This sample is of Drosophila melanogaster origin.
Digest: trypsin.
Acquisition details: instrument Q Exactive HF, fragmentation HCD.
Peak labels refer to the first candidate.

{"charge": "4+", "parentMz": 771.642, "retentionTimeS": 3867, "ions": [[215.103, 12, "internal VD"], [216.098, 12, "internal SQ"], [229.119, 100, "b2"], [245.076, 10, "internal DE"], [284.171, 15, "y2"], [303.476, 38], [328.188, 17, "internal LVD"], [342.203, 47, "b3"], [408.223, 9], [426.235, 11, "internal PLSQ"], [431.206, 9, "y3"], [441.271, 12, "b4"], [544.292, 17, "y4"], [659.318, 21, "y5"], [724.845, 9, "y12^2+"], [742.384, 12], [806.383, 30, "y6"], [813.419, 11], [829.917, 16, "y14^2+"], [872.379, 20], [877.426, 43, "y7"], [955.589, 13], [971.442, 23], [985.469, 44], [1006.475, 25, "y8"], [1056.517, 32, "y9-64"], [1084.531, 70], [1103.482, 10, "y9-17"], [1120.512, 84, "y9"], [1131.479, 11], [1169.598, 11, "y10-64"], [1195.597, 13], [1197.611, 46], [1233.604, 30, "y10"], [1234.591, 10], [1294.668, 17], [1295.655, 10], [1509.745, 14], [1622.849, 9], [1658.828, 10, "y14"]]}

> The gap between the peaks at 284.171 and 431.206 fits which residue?
The step is 147.035; methionine (M) with oxidation has residue mass 147.035 and matches it.

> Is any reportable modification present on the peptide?
Yes, list oxidation on M24.

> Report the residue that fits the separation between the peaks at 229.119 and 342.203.
Between the peaks lies a gap of 113.084, matching leucine or isoleucine (L/I), for which the residue mass is 113.084.

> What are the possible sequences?
1. DLLVDEFITHELPLSQINEAFDLM[Oxidation]HK - 99%

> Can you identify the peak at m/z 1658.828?
The ion y14 gives the peak at m/z 1658.828; it corresponds to the last 14 residues (PLSQINEAFDLMHK), charge 1+.

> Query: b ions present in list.
b2, b3 and b4.

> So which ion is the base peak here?
The signal at m/z 229.119 is annotated b2: the first 2 residues (DL), charge 1+.

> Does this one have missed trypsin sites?
Missed sites: 0.